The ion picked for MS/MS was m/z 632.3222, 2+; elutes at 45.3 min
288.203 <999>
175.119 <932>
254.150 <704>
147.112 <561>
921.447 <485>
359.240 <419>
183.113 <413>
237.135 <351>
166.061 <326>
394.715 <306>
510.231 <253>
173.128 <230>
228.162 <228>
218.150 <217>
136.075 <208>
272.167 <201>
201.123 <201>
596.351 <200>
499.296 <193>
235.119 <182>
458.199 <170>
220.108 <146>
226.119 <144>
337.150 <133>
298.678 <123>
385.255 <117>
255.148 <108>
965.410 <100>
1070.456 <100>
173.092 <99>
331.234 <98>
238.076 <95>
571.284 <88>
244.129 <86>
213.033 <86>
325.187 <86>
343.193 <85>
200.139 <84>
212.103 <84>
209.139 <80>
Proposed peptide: VTAAPQSVC[+47.9847]ALR - good
Mods: trioxidation on C9
Chemical formula: C51H90N16O19S
Calculated mass: 1262.6289 Da
Precursor error: +0.8 ppm
Protein: Alpha-2-macroglobulin (A2M, P01023)
Protein positions: 587-598
Protein's organism: Homo sapiens
Observed mass: 1262.630 Da
Order not fixed by the main ion series: V1-T2, P5-V8
Fragment ions: 288.203 = y2; 175.119 = y1; 254.150 = b3-H2O; 921.447 = y8; 359.240 = y3; 183.113 = b2-H2O; 510.231 = y4; 173.128 = a2; 201.123 = b2; 226.119 = int. PQ; 173.092 = int. TA; 244.129 = int. TAA; 325.187 = b4-H2O; 343.193 = b4

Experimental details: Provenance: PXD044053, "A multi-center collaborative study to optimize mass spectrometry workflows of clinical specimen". Source organism: Homo sapiens. Round-robin benchmarking of clinical proteomics workflows: six laboratories analysed the same pooled human plasma and cerebrospinal fluid samples with their own best-practice sample preparation and LC-MS setups, in two rounds before and after sharing protocols. Workflows were compared for identifications, data completeness, retention time and quantitative precision, and inter-laboratory reproducibility. Proteolysis: trypsin. Fragmentation = HCD.